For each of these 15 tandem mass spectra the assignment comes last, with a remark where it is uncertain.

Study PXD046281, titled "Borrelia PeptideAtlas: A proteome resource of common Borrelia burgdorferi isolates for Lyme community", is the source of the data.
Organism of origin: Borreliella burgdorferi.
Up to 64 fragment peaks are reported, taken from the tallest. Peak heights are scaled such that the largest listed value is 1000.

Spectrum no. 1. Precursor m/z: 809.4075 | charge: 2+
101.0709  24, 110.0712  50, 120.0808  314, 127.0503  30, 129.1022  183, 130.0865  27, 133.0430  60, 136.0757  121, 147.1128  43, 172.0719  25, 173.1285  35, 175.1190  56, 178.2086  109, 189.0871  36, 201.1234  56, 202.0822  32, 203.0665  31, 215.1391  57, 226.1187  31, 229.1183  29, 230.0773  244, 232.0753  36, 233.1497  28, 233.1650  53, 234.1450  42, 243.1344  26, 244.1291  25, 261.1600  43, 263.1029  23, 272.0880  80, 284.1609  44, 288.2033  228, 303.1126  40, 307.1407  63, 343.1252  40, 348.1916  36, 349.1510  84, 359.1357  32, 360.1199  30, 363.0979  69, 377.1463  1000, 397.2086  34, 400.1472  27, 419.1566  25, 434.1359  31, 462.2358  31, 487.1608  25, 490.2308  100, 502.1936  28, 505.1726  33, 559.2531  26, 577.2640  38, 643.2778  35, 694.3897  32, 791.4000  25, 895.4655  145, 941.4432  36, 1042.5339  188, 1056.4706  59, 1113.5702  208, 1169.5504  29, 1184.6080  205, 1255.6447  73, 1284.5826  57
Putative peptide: no confident match

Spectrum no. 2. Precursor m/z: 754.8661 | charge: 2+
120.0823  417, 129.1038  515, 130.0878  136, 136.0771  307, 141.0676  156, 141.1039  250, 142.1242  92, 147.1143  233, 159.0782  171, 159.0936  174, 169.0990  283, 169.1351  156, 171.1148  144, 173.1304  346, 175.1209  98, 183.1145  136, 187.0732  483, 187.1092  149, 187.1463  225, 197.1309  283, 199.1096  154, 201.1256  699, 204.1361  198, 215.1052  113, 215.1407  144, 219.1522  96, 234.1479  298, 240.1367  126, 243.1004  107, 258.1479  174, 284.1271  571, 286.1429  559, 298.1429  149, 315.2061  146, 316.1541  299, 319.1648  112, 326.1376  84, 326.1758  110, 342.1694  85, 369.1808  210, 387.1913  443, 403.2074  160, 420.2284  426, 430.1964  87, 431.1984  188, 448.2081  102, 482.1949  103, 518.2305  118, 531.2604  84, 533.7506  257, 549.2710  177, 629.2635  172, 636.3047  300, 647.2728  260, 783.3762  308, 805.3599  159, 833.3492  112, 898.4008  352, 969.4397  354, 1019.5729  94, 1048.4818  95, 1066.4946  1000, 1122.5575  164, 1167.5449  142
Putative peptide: (ac)-KSEDNRVEFQSK
Estimated confidence: 0.98
Peak identities:
147.1143 → y1
234.1479 → y2
1122.5575 → y9
171.1148 → b1
258.1479 → b2
387.1913 → b3
129.1038 → y1-H2O
130.0878 → y1-NH3
240.1367 → b2-H2O
369.1808 → b3-H2O
120.0823 → immonium F

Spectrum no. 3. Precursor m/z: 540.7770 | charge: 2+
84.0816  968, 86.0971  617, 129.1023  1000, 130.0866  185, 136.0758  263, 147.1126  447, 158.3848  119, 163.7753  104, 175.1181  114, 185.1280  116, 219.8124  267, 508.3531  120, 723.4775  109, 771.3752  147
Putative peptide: no reliable match

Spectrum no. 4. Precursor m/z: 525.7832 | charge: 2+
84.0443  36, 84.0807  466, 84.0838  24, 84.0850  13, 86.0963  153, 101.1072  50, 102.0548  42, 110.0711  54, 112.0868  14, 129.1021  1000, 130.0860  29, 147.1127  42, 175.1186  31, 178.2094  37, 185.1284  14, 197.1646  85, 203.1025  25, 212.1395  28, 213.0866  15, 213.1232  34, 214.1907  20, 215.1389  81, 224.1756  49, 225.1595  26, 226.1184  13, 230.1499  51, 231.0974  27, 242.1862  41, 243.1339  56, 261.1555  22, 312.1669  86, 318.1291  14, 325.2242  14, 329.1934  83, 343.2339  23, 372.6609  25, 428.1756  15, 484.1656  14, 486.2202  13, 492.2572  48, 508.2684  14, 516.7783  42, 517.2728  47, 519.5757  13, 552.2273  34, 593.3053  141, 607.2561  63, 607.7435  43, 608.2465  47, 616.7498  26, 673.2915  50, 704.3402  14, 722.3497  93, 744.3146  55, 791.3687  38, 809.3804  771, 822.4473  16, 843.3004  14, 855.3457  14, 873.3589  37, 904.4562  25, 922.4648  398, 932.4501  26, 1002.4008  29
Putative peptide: unassigned

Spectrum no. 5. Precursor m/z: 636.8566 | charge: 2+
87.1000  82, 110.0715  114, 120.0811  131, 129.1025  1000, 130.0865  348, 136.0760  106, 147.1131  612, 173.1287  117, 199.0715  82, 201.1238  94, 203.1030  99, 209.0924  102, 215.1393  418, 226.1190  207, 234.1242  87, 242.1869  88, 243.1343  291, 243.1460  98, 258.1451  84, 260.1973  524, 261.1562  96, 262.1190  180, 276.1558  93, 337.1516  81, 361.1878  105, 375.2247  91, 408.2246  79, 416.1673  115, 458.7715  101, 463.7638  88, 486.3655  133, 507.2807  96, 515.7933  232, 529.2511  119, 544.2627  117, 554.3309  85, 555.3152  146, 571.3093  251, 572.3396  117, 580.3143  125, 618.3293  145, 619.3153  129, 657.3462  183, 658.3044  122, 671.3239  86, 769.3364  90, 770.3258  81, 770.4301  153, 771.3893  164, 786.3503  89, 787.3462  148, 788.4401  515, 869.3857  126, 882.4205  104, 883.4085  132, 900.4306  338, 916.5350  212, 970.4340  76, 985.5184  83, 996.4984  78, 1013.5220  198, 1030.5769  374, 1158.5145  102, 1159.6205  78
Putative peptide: NKLEN(deam)N(deam)KGILK
Estimated confidence: 0.90
Peak identities:
147.1131 → y1
260.1973 → y2
788.4401 → y7
1030.5769 → y9
515.7933 → y9++
243.1460 → b2
900.4306 → b8
1013.5220 → b9
129.1025 → y1-H2O
130.0865 → y1-NH3
242.1869 → y2-H2O
226.1190 → b2-NH3
882.4205 → b8-H2O
883.4085 → b8-NH3
996.4984 → b9-NH3

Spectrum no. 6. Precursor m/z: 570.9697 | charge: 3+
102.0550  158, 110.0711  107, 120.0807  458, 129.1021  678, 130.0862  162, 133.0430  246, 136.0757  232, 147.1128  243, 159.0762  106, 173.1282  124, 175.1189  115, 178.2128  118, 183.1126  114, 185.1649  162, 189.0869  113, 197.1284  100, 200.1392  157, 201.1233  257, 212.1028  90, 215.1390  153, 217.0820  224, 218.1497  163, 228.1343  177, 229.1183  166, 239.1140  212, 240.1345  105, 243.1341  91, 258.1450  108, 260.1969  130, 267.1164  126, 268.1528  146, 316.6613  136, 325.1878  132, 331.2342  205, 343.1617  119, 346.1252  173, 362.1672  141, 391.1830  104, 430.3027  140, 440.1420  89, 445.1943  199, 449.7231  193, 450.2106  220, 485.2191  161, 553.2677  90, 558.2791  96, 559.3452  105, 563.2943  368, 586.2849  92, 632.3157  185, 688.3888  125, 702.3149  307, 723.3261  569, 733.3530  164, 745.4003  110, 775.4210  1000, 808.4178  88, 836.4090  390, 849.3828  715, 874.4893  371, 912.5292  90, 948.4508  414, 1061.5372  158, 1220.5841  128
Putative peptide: THPNIC(cam)IVSEEVLAK with an M+1 precursor
Estimated confidence: 0.99
Peak identities:
147.1128 → y1
218.1497 → y2
331.2342 → y3
430.3027 → y4
559.3452 → y5
688.3888 → y6
775.4210 → y7
874.4893 → y8
239.1140 → b2
450.2106 → b4
563.2943 → b5
723.3261 → b6
362.1672 → b6++
836.4090 → b7
129.1021 → y1-H2O
130.0862 → y1-NH3
200.1392 → y2-H2O
201.1233 → y2-NH3
808.4178 → a7
325.1878 → int PNI
346.1252 → int SEE
445.1943 → int VSEE
485.2191 → int PNIC(cam)
102.0550 → immonium E
110.0711 → immonium H
133.0430 → immonium C(cam)

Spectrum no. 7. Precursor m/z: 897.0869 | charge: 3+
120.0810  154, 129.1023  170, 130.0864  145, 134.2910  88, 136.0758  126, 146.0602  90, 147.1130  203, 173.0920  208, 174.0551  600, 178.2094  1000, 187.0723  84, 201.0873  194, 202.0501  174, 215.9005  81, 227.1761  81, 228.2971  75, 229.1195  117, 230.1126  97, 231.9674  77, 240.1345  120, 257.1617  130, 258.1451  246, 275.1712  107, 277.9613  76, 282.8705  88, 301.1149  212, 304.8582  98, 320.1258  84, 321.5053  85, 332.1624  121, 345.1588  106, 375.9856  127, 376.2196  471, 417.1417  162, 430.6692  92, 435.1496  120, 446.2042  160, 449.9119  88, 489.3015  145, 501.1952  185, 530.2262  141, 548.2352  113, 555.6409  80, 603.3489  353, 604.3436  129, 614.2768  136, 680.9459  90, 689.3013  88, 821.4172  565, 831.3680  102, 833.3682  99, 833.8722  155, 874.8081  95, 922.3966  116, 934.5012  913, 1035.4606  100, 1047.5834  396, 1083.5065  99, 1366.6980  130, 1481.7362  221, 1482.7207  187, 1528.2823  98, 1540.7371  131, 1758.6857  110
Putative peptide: no peptide assigned

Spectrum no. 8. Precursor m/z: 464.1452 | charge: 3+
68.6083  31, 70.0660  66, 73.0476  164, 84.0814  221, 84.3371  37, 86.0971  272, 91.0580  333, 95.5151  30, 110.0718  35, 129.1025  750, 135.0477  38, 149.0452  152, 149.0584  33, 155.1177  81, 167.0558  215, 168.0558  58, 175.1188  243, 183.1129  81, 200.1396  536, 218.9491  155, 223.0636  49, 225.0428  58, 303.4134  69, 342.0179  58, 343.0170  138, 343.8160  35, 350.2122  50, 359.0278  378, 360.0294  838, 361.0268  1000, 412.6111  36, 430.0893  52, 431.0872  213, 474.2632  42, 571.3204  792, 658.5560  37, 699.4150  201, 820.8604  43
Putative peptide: no reliable match

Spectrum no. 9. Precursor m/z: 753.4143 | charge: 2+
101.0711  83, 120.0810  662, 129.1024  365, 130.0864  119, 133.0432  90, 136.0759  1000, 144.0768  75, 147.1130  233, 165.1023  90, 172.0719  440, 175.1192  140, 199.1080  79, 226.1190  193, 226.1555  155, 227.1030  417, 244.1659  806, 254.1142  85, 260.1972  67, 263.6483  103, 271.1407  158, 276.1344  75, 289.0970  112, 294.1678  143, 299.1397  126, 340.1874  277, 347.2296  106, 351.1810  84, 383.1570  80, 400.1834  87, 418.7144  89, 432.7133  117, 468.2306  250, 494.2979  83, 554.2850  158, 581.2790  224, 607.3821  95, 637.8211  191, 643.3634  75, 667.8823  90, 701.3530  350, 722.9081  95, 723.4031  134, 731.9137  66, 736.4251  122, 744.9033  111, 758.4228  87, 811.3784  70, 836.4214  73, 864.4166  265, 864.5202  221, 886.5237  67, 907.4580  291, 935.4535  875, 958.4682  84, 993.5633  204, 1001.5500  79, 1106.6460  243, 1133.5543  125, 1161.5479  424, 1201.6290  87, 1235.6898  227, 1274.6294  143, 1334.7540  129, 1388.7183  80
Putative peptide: (ac)-QVELEKELFSLK with an M+1 precursor
Estimated confidence: 0.60
Runners-up: (ac)-Q(deam)VELEKELFSLK (0.30)
Peak identities (best match):
147.1130 → y1
260.1972 → y2
347.2296 → y3
494.2979 → y4
607.3821 → y5
736.4251 → y6
864.5202 → y7
993.5633 → y8
1106.6460 → y9
1235.6898 → y10
1334.7540 → y11
667.8823 → y11++
129.1024 → y1-H2O
130.0864 → y1-NH3
101.0711 → immonium Q
120.0810 → immonium F

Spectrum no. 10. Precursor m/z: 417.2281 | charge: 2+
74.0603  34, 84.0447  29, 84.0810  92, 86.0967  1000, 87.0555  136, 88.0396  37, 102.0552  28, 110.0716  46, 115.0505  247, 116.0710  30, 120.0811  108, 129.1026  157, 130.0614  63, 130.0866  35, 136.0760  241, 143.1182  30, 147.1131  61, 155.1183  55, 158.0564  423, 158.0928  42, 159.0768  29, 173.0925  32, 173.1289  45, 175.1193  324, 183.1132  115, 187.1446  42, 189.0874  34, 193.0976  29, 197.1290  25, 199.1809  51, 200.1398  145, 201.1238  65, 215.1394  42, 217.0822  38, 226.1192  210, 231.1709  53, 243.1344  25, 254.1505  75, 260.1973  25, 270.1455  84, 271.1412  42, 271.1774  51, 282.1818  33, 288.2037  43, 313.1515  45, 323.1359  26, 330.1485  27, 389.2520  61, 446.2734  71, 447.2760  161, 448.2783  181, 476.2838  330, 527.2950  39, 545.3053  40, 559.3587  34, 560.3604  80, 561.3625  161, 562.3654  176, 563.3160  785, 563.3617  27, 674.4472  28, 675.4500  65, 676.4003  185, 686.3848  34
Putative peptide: (ac)-NISSTIR with an M+1 precursor
Estimated confidence: 0.90
Peak identities:
175.1193 → y1
288.2037 → y2
389.2520 → y3
476.2838 → y4
563.3160 → y5
676.4003 → y6
270.1455 → b2
158.0928 → y1-NH3
271.1774 → y2-NH3
545.3053 → y5-H2O
173.1289 → int IS-CO
183.1132 → int IS-H2O
187.1446 → int TI-CO
189.0874 → int ST
197.1290 → int TI-H2O
201.1238 → int IS
215.1394 → int TI
74.0603 → immonium T
86.0967 → immonium L/I
87.0555 → immonium N

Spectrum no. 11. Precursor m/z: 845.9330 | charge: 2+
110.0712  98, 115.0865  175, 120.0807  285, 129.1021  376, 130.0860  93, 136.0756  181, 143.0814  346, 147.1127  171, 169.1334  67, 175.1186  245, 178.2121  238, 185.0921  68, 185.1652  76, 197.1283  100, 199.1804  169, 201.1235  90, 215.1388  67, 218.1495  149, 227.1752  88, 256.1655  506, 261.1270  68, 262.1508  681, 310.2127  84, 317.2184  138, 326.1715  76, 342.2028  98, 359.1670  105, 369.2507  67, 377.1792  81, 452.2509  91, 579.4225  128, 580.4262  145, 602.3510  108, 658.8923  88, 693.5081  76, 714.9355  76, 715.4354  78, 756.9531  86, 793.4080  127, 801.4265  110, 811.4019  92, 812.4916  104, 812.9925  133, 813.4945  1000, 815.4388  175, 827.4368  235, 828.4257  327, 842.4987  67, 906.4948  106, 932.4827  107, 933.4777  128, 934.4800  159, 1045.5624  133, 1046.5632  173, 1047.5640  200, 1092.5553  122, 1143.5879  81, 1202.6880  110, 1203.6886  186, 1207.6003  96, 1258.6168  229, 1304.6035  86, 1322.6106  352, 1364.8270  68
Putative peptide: (ac)-VLIDDGELEM(ox)TVVAK with an M+1 precursor
Estimated confidence: 0.99
Peak identities:
147.1127 → y1
218.1495 → y2
317.2184 → y3
793.4080 → y7
906.4948 → y8
1092.5553 → y10
1322.6106 → y12
129.1021 → y1-H2O
130.0860 → y1-NH3
201.1235 → y2-NH3
842.4987 → y8-CH4SO
1143.5879 → y11-CH4SO
1258.6168 → y12-CH4SO
1304.6035 → y12-H2O
227.1752 → a2

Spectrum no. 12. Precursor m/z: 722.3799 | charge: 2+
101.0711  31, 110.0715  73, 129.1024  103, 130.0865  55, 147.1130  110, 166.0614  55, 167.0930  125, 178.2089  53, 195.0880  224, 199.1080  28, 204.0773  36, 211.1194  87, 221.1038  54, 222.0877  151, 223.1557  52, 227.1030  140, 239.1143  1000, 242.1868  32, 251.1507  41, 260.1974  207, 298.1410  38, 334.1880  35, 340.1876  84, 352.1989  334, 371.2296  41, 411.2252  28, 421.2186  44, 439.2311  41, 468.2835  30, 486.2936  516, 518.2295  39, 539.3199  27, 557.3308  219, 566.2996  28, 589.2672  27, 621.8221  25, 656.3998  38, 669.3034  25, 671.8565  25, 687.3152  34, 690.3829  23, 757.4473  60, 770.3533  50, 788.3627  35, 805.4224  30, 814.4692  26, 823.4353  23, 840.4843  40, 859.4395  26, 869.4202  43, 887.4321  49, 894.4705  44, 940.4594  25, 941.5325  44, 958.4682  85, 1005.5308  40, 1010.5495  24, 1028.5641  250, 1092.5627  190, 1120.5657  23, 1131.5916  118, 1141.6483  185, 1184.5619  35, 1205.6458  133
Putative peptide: THISTM(ox)TVAPELK
Estimated confidence: 0.99
Peak identities:
147.1130 → y1
260.1974 → y2
486.2936 → y4
557.3308 → y5
656.3998 → y6
757.4473 → y7
1005.5308 → y9
1092.5627 → y10
1205.6458 → y11
671.8565 → y12++
239.1143 → b2
352.1989 → b3
439.2311 → b4
687.3152 → b6
788.3627 → b7
887.4321 → b8
958.4682 → b9
1184.5619 → b11
129.1024 → y1-H2O
130.0865 → y1-NH3
242.1868 → y2-H2O
371.2296 → y3-H2O
468.2835 → y4-H2O
539.3199 → y5-H2O
840.4843 → y8-CH4SO
941.5325 → y9-CH4SO
1028.5641 → y10-CH4SO
1141.6483 → y11-CH4SO
221.1038 → b2-H2O
334.1880 → b3-H2O
421.2186 → b4-H2O
669.3034 → b6-H2O
770.3533 → b7-H2O
823.4353 → b8-CH4SO
869.4202 → b8-H2O
894.4705 → b9-CH4SO
940.4594 → b9-H2O
1120.5657 → b11-CH4SO
211.1194 → a2
859.4395 → a8
690.3829 → parent-CH4SO++
199.1080 → int PE-CO
223.1557 → int HI-CO
227.1030 → int PE
251.1507 → int HI
298.1410 → int APE
340.1876 → int PEL
411.2252 → int APEL
110.0715 → immonium H

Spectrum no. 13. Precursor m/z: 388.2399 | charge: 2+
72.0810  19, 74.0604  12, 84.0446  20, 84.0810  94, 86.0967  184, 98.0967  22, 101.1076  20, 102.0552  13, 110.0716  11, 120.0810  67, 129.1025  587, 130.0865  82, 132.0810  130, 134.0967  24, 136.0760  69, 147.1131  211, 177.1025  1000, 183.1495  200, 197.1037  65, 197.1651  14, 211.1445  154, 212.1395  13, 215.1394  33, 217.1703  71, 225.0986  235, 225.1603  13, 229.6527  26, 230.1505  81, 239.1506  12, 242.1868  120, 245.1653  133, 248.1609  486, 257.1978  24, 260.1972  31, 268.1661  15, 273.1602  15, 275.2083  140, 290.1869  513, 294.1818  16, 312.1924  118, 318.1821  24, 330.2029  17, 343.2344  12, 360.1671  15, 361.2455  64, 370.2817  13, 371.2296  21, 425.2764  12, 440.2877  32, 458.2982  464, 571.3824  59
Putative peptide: unidentified

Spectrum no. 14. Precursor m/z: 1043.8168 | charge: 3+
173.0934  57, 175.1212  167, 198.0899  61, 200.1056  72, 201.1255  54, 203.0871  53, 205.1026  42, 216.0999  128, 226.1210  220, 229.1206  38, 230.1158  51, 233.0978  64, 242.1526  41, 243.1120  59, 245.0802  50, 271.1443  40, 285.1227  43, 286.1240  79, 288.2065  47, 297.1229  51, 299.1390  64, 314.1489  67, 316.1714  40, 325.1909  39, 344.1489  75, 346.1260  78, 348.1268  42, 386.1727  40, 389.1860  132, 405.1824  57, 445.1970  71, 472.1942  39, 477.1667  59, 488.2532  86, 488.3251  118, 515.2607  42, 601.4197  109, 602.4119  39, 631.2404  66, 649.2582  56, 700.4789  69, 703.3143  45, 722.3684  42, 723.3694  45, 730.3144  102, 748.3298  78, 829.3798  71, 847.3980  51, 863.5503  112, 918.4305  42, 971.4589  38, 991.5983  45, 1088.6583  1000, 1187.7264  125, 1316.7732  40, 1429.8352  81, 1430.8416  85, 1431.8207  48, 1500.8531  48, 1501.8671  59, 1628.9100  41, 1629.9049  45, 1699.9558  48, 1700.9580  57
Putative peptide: (ac)-S(ph)ILT(ph)QS(ph)AMAMIAQANQ(deam)VPQYVLSLLR
Estimated confidence: 0.30
Runners-up: (ac)-S(ph)ILT(ph)QS(ph)AMAMIAQAN(deam)QVPQYVLSLLR (0.20); (ac)-S(ph)ILT(ph)QS(ph)AMAMIAQANQVPQYVLSLLR with an M+1 precursor (0.20); (ac)-S(ph)ILT(ph)QS(ph)AMAMIAQ(deam)ANQVPQYVLSLLR (0.10)
Peak identities (best match):
175.1212 → y1
288.2065 → y2
488.3251 → y4
601.4197 → y5
700.4789 → y6
863.5503 → y7
991.5983 → y8
1088.6583 → y9
1187.7264 → y10
1316.7732 → y11
1501.8671 → y13
1629.9049 → y14
1700.9580 → y15
200.1056 → int AQ
201.1255 → int LS
203.0871 → int AM
226.1210 → int PQ
229.1206 → int Q(deam)V
271.1443 → int AQA
314.1489 → int QAN
316.1714 → int AMI
325.1909 → int VPQ
389.1860 → int PQY
488.2532 → int VPQY

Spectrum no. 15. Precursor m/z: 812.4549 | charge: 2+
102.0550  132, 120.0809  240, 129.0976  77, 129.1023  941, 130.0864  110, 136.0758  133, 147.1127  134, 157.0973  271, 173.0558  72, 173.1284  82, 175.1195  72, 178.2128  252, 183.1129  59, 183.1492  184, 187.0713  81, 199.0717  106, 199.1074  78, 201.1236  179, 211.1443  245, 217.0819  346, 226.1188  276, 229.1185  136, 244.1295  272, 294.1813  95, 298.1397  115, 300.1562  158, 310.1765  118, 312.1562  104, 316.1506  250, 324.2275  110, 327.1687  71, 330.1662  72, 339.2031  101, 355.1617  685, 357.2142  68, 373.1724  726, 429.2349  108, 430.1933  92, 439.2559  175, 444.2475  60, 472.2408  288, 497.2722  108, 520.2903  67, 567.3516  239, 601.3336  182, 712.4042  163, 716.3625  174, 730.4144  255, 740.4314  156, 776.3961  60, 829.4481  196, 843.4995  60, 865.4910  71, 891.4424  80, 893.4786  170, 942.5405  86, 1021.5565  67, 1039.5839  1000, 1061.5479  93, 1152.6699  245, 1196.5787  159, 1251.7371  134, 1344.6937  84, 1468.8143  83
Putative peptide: (ac)-ISEVLPILDKYYK with an M+1 precursor
Estimated confidence: 0.99
Peak identities:
147.1127 → y1
310.1765 → y2
601.3336 → y4
716.3625 → y5
829.4481 → y6
942.5405 → y7
1039.5839 → y8
520.2903 → y8++
1152.6699 → y9
1251.7371 → y10
129.1023 → y1-H2O
130.0864 → y1-NH3
298.1397 → int SEV-H2O
316.1506 → int SEV
324.2275 → int LPI
357.2142 → int LDK
429.2349 → int SEVL
439.2559 → int EVLP
567.3516 → int PILDK
730.4144 → int PILDKY
102.0550 → immonium E
136.0758 → immonium Y